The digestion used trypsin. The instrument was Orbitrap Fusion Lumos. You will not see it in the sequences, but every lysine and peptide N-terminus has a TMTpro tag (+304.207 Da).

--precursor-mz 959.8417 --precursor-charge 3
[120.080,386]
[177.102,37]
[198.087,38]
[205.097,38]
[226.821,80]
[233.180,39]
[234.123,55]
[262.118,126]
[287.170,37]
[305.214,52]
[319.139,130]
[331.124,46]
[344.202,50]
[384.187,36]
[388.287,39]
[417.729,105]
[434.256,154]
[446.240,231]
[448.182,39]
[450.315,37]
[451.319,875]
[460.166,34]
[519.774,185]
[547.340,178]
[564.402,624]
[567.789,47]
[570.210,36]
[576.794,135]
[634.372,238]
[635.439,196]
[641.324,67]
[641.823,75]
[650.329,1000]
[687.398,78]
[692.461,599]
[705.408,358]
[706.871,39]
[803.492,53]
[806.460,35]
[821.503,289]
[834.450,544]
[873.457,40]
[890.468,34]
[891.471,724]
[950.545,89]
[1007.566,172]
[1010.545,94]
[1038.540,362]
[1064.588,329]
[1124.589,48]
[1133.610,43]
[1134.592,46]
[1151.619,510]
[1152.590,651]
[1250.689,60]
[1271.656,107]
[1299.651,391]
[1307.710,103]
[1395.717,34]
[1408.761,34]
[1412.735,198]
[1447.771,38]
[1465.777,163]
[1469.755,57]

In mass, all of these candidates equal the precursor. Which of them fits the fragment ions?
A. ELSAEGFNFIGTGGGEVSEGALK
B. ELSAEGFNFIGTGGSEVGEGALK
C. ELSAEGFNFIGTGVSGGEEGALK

Final answer: C, ELSAEGFNFIGTGVSGGEEGALK. Per candidate, the matched b and y ions number 20 for A, 20 for B and 24 for C.

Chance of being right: 99%
Fragment assignments: 451.319 y1, 891.471 b6, 1152.590 b8, 564.402 y2, 692.461 y4, 834.450 b5, 1151.619 y9, 1299.651 b9, 120.080 imm. F, 1038.540 b7, 705.408 b4, 1064.588 y8, 821.503 y5, 634.372 b3, 1412.735 b10, 635.439 y3, 547.340 b2, 1007.566 y7, 1465.777 y13, 434.256 b1, 319.139 internal-GFN, 262.118 internal-FN, 1271.656 a9, 1307.710 y11, 1010.545 a7, 950.545 y6, 687.398 b4-H2O, 1250.689 y10, 1469.755 b11, 234.123 internal-FN-CO, 803.492 y5-H2O, 305.214 whole tag, 1124.589 a8, 331.124 internal-SGGE, 1133.610 y9-H2O, 873.457 b6-H2O, 448.182 internal-EGFN, 205.097 internal-GF, 1447.771 y13-H2O, 177.102 internal-GF-CO, 806.460 a5, 1395.717 b10-NH3, 1408.761 y12